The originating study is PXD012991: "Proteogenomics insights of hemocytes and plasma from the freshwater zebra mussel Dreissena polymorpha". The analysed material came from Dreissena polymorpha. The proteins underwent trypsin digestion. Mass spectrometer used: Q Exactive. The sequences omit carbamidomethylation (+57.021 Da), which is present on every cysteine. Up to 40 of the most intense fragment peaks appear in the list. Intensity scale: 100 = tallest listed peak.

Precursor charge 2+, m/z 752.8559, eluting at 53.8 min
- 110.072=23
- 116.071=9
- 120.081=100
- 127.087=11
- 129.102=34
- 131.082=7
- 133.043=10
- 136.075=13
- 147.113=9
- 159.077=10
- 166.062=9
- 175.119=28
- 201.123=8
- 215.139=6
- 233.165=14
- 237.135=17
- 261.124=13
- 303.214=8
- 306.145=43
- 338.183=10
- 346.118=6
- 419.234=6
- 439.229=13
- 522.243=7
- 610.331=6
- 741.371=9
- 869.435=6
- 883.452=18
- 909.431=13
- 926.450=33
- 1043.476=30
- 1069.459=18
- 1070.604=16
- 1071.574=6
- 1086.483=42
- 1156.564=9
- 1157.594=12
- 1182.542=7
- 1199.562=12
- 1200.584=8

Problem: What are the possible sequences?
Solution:
1) SAFLCGQMK(carb)TYR (high, 90%)

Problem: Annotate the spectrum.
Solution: {"y1 +R": 175.119, "y2 +Y": 338.183, "y3 +T": 439.229, "y4 +K(carb)": 610.331, "y5 +M": 741.371, "y6 +Q": 869.435, "y7 +G": 926.450, "y8 +C": 1086.483, "y9 +L": 1199.562, "b2 +SA": 159.077, "b3 +F": 306.145, "b4 +L": 419.234, "y7-NH3": 909.431, "y8-NH3": 1069.459, "y9-NH3": 1182.542, "a2": 131.082, "int CGQ": 346.118, "Imm-F": 120.081, "Imm-C(cam)": 133.043, "Imm-Y": 136.075}